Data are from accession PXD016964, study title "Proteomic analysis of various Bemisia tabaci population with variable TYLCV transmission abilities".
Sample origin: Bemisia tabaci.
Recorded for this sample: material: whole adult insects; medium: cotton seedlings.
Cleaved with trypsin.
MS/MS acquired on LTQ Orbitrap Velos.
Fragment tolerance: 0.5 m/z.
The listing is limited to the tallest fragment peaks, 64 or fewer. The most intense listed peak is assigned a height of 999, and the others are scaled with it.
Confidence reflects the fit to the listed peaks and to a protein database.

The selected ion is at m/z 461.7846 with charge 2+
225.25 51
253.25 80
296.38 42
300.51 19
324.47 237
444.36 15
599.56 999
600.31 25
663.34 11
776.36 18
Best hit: DHAIILLK (confidence 85%)
Precursor mass error: -10.9 ppm
Bonds covered: 3 of 7
Neutral mass: 921.555 Da
Residues the ladder does not order: D1-H2, L7-K8
Ion assignments:
a2+: 225.25
b2+: 253.25
a3+: 296.38
b3+: 324.47
y5+: 599.56
b6+: 663.34